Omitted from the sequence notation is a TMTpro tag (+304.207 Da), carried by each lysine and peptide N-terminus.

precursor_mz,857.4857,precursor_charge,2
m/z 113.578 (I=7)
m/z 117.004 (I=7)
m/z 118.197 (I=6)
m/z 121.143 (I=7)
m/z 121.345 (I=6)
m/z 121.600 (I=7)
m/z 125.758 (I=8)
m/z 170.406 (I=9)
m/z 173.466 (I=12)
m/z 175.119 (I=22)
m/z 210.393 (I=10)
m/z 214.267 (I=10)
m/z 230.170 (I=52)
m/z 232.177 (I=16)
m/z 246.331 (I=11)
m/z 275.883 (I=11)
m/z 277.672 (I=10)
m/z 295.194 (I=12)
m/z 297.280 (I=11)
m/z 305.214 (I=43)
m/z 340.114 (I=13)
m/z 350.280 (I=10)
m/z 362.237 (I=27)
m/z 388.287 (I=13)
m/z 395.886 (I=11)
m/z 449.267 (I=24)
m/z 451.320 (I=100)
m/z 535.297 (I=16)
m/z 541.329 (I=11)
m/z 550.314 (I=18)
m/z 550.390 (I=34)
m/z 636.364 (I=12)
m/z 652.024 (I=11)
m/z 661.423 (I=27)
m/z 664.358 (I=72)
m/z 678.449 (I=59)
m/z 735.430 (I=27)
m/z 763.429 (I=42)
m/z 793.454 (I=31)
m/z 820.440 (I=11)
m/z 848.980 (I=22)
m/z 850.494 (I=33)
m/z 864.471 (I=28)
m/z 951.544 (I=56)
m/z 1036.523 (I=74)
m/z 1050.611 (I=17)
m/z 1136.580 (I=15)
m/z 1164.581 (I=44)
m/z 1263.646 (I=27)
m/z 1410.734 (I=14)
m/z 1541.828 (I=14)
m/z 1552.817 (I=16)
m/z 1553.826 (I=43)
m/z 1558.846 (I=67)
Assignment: GSTNVTGDQVK (very high)
Mods: only the fixed ones
Molecular formula: C60[13C]14H126N16[15N]4O25
Calculated mass: 1712.9554 Da
Precursor error: +0.8 ppm
Protein match: Fructose-1,6-bisphosphatase 1 (Fbp1, Q9QXD6)
Protein positions: 62-72
Labelled peaks: 305.214 = intact tag, 362.237 = b(1), 449.267 = b(2), 451.320 = y(1), 550.314 = b(3), 550.390 = y(2), 636.364 = a(4), 661.423 = y(3)-NH3, 664.358 = b(4), 678.449 = y(3), 735.430 = a(5), 763.429 = b(5), 848.980 = p-NH3++, 850.494 = y(5), 864.471 = b(6), 951.544 = y(6), 1036.523 = b(8), 1050.611 = y(7), 1136.580 = a(9), 1164.581 = b(9), 1263.646 = b(10)

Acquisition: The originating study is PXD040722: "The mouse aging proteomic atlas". The sample originates from Mus musculus. Sample conditions: strain: C57BL/6J; genotype: wild type; mixed in run: ages 6, 15, 24 and 30 months. The proteins had been digested by trypsin. Acquisition was done on Orbitrap Fusion Lumos.